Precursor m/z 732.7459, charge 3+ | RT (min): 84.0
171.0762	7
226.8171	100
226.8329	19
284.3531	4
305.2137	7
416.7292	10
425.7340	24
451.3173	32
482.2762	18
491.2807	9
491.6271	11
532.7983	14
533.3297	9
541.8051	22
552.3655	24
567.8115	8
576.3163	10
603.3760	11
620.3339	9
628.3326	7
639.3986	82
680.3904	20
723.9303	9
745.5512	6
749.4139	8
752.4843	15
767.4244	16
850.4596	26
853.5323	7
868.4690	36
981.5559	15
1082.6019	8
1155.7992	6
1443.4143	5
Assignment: (tmtpro)-DLFSTLTSSSTLSTK(tmtpro) - near certain
Matched intensity: 50%
Bond coverage: 11 of 14
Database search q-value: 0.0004
Protein match: Uncharacterized protein (Bd3553, Q6MHI9)
Protein positions: 173-187
Measured neutral mass: 2195.216 Da
Order taken from the database: D1-L2
Matched peaks: 451.3173 y1; 552.3655 y2; 639.3986 y3; 752.4843 y4; 853.5323 y5; 533.3297 b2; 680.3904 b3; 767.4244 b4; 868.4690 b5; 981.5559 b6; 1082.6019 b7; 749.4139 b4-18; 850.4596 b5-18; 305.2137 cleaved tag

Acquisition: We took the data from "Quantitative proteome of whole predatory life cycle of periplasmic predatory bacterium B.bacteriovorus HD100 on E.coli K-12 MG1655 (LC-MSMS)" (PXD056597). The sample was prepared from Bdellovibrio bacteriovorus HD100. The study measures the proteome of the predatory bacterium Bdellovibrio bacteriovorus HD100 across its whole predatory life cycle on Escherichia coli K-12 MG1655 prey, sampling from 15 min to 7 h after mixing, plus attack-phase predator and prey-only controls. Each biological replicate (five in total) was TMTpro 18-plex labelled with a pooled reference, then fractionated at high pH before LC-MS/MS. The proteins had been digested by trypsin. Instrument | Orbitrap Fusion Lumos.